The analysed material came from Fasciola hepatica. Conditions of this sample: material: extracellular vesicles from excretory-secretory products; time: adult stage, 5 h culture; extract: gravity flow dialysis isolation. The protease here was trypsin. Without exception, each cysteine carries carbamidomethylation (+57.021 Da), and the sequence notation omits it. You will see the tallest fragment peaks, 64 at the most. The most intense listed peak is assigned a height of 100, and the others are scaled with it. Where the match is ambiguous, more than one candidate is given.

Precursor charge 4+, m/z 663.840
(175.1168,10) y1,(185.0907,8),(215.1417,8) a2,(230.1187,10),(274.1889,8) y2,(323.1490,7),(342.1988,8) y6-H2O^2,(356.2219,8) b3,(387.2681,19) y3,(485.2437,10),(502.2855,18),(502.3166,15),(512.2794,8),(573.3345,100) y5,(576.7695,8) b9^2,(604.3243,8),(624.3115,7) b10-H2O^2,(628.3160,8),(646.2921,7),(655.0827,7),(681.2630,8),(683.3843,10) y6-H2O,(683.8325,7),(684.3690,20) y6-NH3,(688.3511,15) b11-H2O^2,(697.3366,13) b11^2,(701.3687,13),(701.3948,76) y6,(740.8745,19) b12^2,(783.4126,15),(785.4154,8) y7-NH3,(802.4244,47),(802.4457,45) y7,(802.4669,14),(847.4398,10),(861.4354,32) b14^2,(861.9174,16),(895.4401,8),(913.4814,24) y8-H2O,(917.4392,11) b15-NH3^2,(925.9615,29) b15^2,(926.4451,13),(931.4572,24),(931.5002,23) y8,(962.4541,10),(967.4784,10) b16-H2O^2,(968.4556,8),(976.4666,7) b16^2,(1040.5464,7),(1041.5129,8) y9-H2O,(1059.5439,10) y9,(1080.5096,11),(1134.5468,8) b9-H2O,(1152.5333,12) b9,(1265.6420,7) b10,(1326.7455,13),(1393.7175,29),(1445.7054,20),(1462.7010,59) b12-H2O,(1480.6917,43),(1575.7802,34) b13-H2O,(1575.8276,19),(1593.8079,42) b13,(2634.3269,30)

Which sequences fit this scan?
ELLMQHRDEIQSLQETQADLVR (0.99)

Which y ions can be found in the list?
y1, y2, y3, y5, y6, y7, y8 and y9.

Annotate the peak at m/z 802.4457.
The peak at m/z 802.4457 is assigned to y7, which represents the last 7 residues (TQADLVR), charge 1+.

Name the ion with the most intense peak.
Assignment for m/z 573.3345: y5, i.e. the last 5 residues (ADLVR), charge 1+.